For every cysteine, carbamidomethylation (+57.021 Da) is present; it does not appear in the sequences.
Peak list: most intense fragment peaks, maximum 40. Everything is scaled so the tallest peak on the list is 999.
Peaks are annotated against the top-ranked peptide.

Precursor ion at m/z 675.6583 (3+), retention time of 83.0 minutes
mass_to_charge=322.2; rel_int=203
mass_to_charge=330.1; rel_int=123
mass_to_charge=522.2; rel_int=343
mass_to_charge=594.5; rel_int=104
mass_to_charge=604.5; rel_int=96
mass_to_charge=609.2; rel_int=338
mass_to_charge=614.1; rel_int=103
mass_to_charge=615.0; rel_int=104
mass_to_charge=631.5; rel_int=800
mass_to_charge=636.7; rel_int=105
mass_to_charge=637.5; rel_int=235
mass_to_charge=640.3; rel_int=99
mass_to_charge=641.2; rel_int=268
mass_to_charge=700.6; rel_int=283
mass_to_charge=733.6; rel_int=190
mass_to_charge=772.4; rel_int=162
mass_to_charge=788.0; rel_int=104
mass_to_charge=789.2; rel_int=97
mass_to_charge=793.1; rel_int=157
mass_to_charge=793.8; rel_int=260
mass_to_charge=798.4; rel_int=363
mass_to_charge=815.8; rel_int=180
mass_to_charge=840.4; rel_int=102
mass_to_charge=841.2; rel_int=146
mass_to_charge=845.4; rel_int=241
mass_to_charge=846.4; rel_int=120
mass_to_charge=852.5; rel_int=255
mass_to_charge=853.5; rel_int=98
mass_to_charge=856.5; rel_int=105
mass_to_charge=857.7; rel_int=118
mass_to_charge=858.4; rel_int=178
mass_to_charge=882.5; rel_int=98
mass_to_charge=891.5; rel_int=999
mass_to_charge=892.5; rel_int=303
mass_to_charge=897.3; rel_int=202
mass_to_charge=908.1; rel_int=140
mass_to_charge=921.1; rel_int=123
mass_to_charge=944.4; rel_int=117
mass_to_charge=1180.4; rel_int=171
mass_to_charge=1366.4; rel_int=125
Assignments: 322.2: y(2) | 522.2: y(4) | 330.1: y(5)^2 | 845.4: y(6) | 944.4: y(7) | 733.6: y(11)^2 | 798.4: y(12)^2 | 891.5: y(13)^2 | 637.5: y(14)^3 | 840.4: b(6) | 1180.4: b(9) | 1366.4: b(10) | 788.0: b(12)^2 | 852.5: b(13)^2 | 921.1: b(14)^2 | 641.2: y(5)-H2O | 882.5: y(13)-H2O^2 | 631.5: y(14)-H2O^3 | 846.4: y(6) iso1
Assignment: DQWEDR[Label:13C(6)15N(4)]IQVWHAEHR[Label:13C(6)15N(4)]
Conf.: secure, 99%
Mods: a heavy SILAC label on R6 and a heavy SILAC label on R15; Precursor error: +0.7 ppm; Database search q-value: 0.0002; Source protein: Ezrin (EZR, P15311); Location: 166-180; Taxon: Homo sapiens; Measured neutral mass: 2023.953 Da; Order taken from the database: D5-R6, I7-Q8

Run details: The sample originates from Homo sapiens. Sample details: strain: RPE-1; material: cell lysate; extract: GFP nanotrap immunoprecipitation; silac channels: GFP (light), GFP-SNX3 (medium), GFP-SNX12 (heavy). For digestion, trypsin was used. Instrument: LTQ Orbitrap Velos (fragmentation by CID). Fragments were measured at unit resolution, so match them within 0.5 m/z.